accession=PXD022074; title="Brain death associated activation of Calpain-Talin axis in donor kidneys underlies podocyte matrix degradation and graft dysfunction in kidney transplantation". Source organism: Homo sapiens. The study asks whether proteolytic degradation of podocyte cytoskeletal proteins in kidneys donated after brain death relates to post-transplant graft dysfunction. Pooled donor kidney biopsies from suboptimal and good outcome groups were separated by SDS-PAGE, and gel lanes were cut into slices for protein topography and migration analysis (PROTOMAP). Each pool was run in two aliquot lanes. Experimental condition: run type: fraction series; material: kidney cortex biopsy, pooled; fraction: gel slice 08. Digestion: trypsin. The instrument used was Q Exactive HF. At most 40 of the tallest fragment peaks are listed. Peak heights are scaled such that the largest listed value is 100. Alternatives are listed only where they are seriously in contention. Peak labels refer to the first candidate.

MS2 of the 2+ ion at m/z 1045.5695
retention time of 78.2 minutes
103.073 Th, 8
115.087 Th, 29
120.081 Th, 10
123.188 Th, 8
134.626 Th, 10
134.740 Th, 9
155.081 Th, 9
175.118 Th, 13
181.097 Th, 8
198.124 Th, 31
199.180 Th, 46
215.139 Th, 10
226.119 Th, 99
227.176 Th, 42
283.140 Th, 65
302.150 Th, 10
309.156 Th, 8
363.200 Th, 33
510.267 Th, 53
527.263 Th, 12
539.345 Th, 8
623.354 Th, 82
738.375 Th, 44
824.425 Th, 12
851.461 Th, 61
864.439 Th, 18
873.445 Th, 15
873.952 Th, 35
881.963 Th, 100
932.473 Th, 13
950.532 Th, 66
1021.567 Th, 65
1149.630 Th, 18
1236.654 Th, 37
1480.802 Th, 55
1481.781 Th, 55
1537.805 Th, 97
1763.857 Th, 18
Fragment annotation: y16(2+) = 881.963, int(PQ) = 226.119, y14 = 1537.805, y5 = 623.354, y8 = 950.532, y9 = 1021.567, int(PQG) = 283.140, y7 = 851.461, y13 = 1480.802, y4 = 510.267, a2 = 199.180, y6 = 738.375, b2 = 227.176, y11 = 1236.654, y3 = 363.200, int(PQ-CO) = 198.124, y10 = 1149.630, y16-NH3(2+) = 873.445, y17(2+) = 932.473, y1 = 175.118, y15-H2O(2+) = 824.425, int(PQGPF) = 527.263, int(LT) = 215.139, imm F = 120.081, int(GPF) = 302.150, int(GP) = 155.081
Suggested sequence: LLTPQGPFSQAVLDIFTSR
Probability correct: 0.99
Alternatives: n/a
PTMs: none
Formula: C96H152N24O28
Explained intensity: 84%
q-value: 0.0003
Measured neutral mass: 2089.124 Da